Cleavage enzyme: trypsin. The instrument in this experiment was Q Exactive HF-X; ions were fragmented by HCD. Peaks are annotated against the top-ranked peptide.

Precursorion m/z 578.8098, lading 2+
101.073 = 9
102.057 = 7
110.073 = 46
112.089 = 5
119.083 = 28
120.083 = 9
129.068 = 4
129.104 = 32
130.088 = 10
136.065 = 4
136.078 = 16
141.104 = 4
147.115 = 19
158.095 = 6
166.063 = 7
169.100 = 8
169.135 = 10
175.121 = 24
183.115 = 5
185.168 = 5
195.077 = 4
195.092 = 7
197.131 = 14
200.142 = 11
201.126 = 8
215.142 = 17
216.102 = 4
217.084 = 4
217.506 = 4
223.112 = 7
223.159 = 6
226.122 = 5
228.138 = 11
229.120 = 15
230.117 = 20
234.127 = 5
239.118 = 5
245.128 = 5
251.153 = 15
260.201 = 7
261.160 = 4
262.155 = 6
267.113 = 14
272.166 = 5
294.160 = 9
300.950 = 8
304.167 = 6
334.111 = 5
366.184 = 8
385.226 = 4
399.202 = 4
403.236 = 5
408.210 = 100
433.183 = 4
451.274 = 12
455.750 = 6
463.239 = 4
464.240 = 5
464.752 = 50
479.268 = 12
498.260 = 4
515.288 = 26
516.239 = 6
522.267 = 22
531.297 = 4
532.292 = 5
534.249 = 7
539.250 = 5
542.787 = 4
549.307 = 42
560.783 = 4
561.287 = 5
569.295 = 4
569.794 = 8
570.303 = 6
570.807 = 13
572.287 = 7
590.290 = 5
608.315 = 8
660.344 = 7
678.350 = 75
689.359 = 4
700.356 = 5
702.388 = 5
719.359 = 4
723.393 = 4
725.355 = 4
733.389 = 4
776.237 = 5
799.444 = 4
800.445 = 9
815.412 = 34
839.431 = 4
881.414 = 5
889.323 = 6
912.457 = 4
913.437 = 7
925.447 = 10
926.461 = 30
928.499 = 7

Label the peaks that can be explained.
102.06 = immonium E; 110.07 = immonium H; 112.09 = immonium R-NH3; 158.10 = y1-NH3; 175.12 = y1; 201.13 = a2; 217.08 = int ES; 223.16 = int IH-CO; 229.12 = b2; 239.12 = int HE-CO; 245.13 = y2-NH3; 251.15 = int IH; 262.16 = y2; 267.11 = int HE; 366.18 = int DIH; 399.20 = y7-H2O 2+; 408.21 = y7 2+; 451.27 = a4; 455.75 = y8-H2O 2+; 464.75 = y8 2+; 479.27 = b4; 522.27 = y9 2+; 531.30 = y5-H2O; 549.31 = y5; 608.32 = b5; 660.34 = y6-H2O; 678.35 = y6; 815.41 = y7; 928.50 = y8

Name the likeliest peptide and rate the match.
1) LDIHESTVSR - 0.99

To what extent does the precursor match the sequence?
A theoretical m/z of 578.8015 puts the error at +14.4 ppm.

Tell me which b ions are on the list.
b2, b4 and b5.